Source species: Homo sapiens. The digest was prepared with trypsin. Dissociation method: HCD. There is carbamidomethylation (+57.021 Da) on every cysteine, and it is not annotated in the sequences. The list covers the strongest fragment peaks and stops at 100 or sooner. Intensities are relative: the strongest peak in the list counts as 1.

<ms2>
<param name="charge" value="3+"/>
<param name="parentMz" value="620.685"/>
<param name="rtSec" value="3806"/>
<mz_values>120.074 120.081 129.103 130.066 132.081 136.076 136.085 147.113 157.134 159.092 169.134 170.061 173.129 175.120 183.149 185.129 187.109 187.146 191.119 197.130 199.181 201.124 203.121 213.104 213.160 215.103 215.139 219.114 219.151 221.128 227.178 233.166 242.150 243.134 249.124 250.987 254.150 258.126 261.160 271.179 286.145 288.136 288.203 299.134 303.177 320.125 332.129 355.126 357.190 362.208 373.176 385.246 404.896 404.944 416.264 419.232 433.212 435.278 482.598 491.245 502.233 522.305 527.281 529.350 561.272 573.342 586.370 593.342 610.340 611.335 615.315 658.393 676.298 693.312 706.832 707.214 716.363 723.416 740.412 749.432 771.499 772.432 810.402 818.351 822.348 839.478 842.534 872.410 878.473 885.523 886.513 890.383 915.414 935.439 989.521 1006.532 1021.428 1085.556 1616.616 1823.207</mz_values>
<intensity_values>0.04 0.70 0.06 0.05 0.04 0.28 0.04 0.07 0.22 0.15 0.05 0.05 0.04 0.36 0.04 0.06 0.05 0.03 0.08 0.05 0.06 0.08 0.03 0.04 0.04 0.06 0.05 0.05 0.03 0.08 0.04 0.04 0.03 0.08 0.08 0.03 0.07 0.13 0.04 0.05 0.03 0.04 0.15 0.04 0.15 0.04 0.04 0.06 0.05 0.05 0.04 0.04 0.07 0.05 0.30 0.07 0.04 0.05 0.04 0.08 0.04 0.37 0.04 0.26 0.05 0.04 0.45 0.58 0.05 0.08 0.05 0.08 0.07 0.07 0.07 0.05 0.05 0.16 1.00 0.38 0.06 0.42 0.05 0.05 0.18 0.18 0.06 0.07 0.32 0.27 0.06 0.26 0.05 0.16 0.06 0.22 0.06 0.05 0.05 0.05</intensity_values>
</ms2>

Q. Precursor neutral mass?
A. From (m/z − 1.00728) × 3 we get 1859.033 Da.

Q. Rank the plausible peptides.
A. WAVLGTLLQEYGLLQR - 99%

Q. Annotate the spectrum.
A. 136.076 = imm. Y | 159.092 = imm. W | 175.120 = y1+ | 258.126 = b2+ | 303.177 = y2+ | 357.190 = b3+ | 385.246 = LGTL internal | 416.264 = y3+ | 529.350 = y4+ | 586.370 = y5+ | 610.340 = b6-H2O+ | 723.416 = b7-H2O+ | 749.432 = y6+ | 878.473 = y7+ | 989.521 = y8-NH3+ | 1006.532 = y8+

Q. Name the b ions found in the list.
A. b2 and b3.

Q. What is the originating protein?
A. Zinc finger protein 398 (ZNF398, Q8TD17), residues 96 to 111 (not unique: other genes encoding it, 5).

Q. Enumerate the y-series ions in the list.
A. y1, y2, y3, y4, y5, y6, y7 and y8.